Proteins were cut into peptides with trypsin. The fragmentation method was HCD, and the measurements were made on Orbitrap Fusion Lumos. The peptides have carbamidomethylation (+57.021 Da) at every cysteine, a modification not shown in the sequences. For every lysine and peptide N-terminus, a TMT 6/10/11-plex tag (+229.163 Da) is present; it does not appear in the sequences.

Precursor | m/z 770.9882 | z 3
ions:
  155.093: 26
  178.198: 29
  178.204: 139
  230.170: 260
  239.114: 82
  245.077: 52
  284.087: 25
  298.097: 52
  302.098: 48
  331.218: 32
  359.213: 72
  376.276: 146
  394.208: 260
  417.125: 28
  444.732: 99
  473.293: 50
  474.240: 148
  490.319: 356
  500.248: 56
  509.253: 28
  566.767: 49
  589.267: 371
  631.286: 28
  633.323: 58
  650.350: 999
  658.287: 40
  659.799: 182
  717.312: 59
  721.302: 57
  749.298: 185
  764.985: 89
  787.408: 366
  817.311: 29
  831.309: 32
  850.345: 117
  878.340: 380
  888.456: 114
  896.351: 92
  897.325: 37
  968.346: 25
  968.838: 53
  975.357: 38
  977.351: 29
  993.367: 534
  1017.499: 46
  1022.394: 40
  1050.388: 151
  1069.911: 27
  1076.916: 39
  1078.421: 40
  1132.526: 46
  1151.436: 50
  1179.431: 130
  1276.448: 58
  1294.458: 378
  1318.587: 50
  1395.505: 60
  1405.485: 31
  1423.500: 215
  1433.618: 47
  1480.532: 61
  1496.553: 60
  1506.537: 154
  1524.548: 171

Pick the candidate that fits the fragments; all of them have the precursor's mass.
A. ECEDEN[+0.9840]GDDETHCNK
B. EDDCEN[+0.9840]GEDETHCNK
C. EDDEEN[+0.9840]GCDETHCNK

EDDCEN[+0.9840]GEDETHCNK, choice B.

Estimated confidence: confident, 99%
Assigned peaks: [(230.170, "cleaved tag"), (239.114, "int TH"), (245.077, "int EN[+0.9840]"), (284.087, "int EN[+0.9840]G-18"), (298.097, "int HC"), (302.098, "int EN[+0.9840]G"), (331.218, "a1"), (359.213, "b1"), (376.276, "y1"), (394.208, "y4^2"), (417.125, "int N[+0.9840]GED"), (444.732, "y5^2"), (473.293, "y2-17"), (474.240, "b2"), (490.319, "y2"), (500.248, "y6-18^2"), (509.253, "y6^2"), (566.767, "y7^2"), (589.267, "b3"), (631.286, "y8^2"), (633.323, "y3-17"), (650.350, "y3"), (659.799, "y9^2"), (717.312, "y10^2"), (721.302, "a4"), (749.298, "b4"), (764.985, "prec-18^3"), (787.408, "y4"), (831.309, "b12^2"), (850.345, "a5"), (878.340, "b5"), (888.456, "y5"), (968.346, "b14^2"), (975.357, "b6-18"), (993.367, "b6"), (1017.499, "y6"), (1022.394, "a7"), (1050.388, "b7"), (1132.526, "y7"), (1151.436, "a8"), (1179.431, "b8"), (1276.448, "b9-18"), (1294.458, "b9"), (1318.587, "y9"), (1395.505, "a10"), (1405.485, "b10-18"), (1423.500, "b10"), (1433.618, "y10"), (1496.553, "a11"), (1506.537, "b11-18"), (1524.548, "b11")]